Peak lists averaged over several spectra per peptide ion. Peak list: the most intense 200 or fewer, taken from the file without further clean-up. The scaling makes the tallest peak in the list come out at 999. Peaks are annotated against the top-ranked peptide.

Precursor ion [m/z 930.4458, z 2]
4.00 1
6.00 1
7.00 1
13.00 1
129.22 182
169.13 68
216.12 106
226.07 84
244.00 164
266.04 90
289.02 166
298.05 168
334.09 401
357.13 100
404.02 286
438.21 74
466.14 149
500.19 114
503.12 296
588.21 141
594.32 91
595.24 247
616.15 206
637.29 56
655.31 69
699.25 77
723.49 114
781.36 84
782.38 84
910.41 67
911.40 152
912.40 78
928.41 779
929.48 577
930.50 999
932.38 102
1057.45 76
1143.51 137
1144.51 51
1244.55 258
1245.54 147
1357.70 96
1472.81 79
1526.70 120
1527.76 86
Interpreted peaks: 334.09 [y(2) +WE], 928.41 [y(8)], 1143.51 [y(10) +SK], 1244.55 [y(11) +T], 1357.70 [y(12) +I], 1472.81 [y(13) +D], 503.12 [b(4)], 616.15 [b(5) +I], 1526.70 [b(14)], 910.41 [y(8)-18], 699.25 [b(6)-18], 588.21 [a(5)], 929.48 [y(8) iso1], 1144.51 [y(10) iso1], 1245.54 [y(11) iso1], 1527.76 [b(14) iso1]
Proposed sequence: VC(cam)QDITSKPPATVEWE - strong
Chemical formula: C81H126N20O28S; Explained intensity: 47%; Backbone bonds with an ion: 6 of 15

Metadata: Source organism: Zea mays. Fragmentation = HCD. Fragment masses are of low resolution, good to about 0.5 m/z.